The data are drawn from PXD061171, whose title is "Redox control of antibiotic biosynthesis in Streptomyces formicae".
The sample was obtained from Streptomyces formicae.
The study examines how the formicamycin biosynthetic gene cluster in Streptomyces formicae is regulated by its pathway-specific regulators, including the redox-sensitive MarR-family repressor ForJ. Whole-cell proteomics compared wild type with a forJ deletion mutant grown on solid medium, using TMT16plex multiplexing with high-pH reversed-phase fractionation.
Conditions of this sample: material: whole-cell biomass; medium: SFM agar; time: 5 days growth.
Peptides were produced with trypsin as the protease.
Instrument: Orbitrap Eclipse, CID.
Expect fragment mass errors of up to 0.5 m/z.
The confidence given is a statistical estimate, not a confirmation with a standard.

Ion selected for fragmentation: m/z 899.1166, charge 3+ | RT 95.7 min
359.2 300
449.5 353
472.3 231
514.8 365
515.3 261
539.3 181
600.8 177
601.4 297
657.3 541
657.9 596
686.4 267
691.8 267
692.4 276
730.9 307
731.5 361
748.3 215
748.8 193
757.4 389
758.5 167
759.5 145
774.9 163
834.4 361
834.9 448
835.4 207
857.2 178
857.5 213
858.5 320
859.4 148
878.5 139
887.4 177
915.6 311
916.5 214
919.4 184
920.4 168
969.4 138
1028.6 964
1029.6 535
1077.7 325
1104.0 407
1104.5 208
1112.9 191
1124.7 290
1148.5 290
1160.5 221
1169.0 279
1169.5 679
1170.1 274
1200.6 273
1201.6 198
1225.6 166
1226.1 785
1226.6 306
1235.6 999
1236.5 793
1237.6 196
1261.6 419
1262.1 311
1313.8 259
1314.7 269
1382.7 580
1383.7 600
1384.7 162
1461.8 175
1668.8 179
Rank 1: (tmtpro)-AYFATGIDGLFSDNC(cam)DTALLAR (high, 99%)
PTMs: a TMTpro tag on the N-terminus and carbamidomethylation on C15 | Elemental formula: C113[13C]7H184N28[15N]2O38S | Explained intensity: 60% | Backbone bonds with an ion: 15 of 21 | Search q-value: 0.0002 | Species: Streptomyces formicae
Ions assigned: 1235.6 (y_11); 1028.6 (b_7); 1236.5 (y_11 isotope); 1226.1 (b_20++); 1169.5 (b_19++); 1383.7 (y_12 isotope); 1382.7 (y_12); 1029.6 (b_7 isotope); 834.9 (y_15++); 1261.6 (b_21++); 757.4 (b_4); 858.5 (b_5); 915.6 (b_6); 730.9 (b_11++); 359.2 (y_3); 1148.5 (y_10); 1200.6 (b_9); 1314.7 (b_10 isotope); 686.4 (b_3); 691.8 (y_12++); 1313.8 (b_10); 472.3 (y_4); 748.3 (y_13++); 916.5 (b_6 isotope); 1201.6 (b_9 isotope); 1112.9 (b_18++); 919.4 (y_17++ or y_8); 539.3 (b_2); 600.8 (b_9++); 758.5 (b_4 isotope); 774.9 (b_12++); 859.4 (b_5 isotope); 759.5 (y_7); 969.4 (b_15++)